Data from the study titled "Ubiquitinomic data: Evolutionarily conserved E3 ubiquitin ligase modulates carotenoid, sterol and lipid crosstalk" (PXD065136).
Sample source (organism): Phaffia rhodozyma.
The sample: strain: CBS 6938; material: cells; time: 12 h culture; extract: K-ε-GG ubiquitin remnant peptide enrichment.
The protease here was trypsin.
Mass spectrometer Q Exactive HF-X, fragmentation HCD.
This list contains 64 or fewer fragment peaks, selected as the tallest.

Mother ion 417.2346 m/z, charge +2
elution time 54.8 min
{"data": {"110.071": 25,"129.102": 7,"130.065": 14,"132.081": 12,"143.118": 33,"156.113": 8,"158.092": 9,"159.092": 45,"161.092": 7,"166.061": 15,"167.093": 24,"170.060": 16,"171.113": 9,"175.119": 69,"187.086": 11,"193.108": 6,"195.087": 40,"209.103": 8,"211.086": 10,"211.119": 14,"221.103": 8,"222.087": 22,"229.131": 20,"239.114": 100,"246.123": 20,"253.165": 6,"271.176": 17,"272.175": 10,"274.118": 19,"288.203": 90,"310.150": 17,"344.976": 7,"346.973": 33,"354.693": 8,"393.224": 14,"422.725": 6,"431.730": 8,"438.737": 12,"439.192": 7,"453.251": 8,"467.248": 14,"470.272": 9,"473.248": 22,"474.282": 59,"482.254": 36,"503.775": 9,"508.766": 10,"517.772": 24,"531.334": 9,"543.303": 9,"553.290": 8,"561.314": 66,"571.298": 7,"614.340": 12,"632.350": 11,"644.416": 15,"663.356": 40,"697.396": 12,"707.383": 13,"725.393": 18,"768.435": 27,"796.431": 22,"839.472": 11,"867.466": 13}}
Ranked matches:
- GLGNVFAR	85%
- other	15%
Modified residues: none
Monoisotopic mass: 832.4555 Da
Precursor error: -1.1 ppm
Matched intensity: 20%
Source protein: D-arabinitol 2-dehydrogenase (A0A0F7SJS2)
Protein positions: 120-127
Organism: Phaffia rhodozyma
Residues whose order the peaks leave open: G1-L2, G3-V5, F6-A7
Peak assignments: 175.119 y1 | 393.224 y3 | 663.356 y6 | 171.113 b2 | 158.092 y1-NH3 | 229.131 y2-NH3 | 474.282 y4-H2O | 571.298 b6-NH3 | 143.118 a2